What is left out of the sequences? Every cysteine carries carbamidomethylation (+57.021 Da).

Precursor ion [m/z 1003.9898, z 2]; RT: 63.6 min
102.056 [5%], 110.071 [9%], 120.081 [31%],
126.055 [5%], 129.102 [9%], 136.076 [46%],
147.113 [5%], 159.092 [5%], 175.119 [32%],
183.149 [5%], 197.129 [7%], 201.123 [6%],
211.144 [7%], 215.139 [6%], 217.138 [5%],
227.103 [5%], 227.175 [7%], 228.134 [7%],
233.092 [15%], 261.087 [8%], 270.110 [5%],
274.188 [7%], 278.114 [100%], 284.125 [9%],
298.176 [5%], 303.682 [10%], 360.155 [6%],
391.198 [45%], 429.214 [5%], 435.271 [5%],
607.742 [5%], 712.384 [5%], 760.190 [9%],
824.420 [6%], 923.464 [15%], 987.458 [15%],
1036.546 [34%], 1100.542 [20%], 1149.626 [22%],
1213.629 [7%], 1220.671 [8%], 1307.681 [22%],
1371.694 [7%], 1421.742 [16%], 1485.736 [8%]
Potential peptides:
1. YNLMNSAIIEM[Oxidation]FEFIR: 99%
Modified residues: oxidation on M11
Precursor mass error: +0.4 ppm
Cleavages seen: 9 of 15
Source protein: Serine/threonine-protein phosphatase 4 regulatory subunit 3A (PPP4R3A, Q6IN85)
Protein positions: 594-609
Observed mass: 2005.965 Da
Interpreted peaks:
y1+	175.119
y3+	435.271
y7+	987.458
y8+	1100.542
y9+	1213.629
y11+	1371.694
y12+	1485.736
b2+	278.114
b3+	391.198
y7-CH4SO+	923.464
y8-CH4SO+	1036.546
y9-CH4SO+	1149.626
y10-CH4SO+	1220.671
y12-CH4SO+	1421.742
b2-NH3+	261.087
II internal	227.175
NL internal	228.134
E immonium	102.056
F immonium	120.081
Y immonium	136.076

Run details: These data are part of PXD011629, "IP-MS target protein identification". Antibody cross-linked to CNBr-activated Sepharose 4B, pull-down from membrane or nuclear extracts; target band excised from Coomassie-stained SDS-PAGE, in-gel digested; LC-MS/MS on Q Exactive or LTQ Orbitrap Velos. Peptides were generated by digestion with trypsin. The method of fragmentation was HCD.